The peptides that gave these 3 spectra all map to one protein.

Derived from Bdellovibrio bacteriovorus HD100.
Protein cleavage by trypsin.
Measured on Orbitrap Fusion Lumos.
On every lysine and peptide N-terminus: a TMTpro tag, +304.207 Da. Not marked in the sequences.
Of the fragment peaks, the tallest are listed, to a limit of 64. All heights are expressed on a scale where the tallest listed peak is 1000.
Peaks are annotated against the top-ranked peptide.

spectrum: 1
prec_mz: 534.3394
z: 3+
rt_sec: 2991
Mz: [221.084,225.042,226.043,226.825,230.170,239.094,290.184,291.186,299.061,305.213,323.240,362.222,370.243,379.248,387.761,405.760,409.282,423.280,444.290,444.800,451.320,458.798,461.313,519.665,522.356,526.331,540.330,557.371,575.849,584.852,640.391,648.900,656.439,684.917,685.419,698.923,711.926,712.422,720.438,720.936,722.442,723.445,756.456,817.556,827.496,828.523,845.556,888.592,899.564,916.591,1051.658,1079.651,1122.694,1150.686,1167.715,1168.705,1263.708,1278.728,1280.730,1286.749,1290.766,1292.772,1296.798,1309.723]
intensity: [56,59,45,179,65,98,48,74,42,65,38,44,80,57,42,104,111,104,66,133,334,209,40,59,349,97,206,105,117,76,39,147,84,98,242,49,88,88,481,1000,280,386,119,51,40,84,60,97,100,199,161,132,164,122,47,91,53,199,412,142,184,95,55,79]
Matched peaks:
305.213: intact tag
379.248: b4-NH3++
387.761: b4++
423.280: b5++
451.320: y1
458.798: b6++
461.313: b1
522.356: y2
540.330: b7++
557.371: b2-NH3
575.849: b8++
656.439: b3-NH3
685.419: y3
756.456: y4
817.556: a5
827.496: y5
828.523: b5-NH3
845.556: b5
888.592: a6
899.564: b6-NH3
916.591: b6
1051.658: a7
1079.651: b7
1122.694: y8-H2O
1150.686: b8
Peptide matches:
1) RIVTAAYAK [near certain]

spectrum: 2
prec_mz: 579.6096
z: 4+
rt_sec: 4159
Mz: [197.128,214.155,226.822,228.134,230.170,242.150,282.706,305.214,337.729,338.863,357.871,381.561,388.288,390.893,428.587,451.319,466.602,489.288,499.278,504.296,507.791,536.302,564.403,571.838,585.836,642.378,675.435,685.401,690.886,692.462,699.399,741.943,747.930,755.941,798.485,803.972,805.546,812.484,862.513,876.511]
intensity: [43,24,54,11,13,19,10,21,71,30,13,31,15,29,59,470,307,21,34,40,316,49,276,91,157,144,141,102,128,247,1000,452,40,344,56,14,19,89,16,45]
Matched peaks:
214.155: IQ-CO internal
228.134: IN internal
242.150: IQ internal
282.706: y2++
305.214: intact tag
338.863: b6+++
357.871: b7+++
390.893: b8+++
428.587: b9+++
451.319: y1
466.602: b10+++
499.278: b6-NH3++
504.296: b11+++
507.791: b6++
536.302: b7++
564.403: y2
585.836: b8++
642.378: b9++
675.435: y3-NH3
690.886: b10-NH3++
692.462: y3
699.399: b10++
755.941: b11++
803.972: b12-NH3++
805.546: y4
812.484: b12++
876.511: b13++
Peptide matches:
1) RRPANDGVINLIQIK [near certain]

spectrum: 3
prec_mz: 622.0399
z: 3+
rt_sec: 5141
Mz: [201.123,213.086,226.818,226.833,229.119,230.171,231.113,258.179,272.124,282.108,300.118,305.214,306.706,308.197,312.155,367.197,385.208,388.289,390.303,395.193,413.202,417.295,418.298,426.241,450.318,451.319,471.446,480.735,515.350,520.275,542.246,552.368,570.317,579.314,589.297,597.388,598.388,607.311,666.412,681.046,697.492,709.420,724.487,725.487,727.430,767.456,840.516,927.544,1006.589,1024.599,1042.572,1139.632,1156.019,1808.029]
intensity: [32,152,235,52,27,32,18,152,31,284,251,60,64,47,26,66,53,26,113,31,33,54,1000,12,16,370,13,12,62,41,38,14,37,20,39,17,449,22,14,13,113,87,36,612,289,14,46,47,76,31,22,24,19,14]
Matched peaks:
201.123: SI internal
213.086: PD internal
282.108: PDS-H2O internal
300.118: PDS internal
305.214: intact tag
308.197: PPL internal
390.303: a1
413.202: LPDS internal
418.298: b1
451.319: y1
515.350: b2
520.275: PPLPD internal
542.246: PDSIE internal
570.317: y7++
598.388: y2
607.311: PPLPDS internal
697.492: a4
709.420: y3-H2O
725.487: b4
727.430: y3
840.516: y4
927.544: y5
1006.589: b7-H2O
1024.599: b7
1042.572: y6
1139.632: y7
Peptide matches:
1) LPPLPDSIEFK [near certain]

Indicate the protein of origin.
Putative pilus assembly transmembrane protein (PilQ, Q6MRH2).

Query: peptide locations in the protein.
LPPLPDSIEFK (60-70), RIVTAAYAK (75-83), RRPANDGVINLIQIK (251-265).

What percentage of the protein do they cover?
Coverage by residue: 35 of 509 (7%).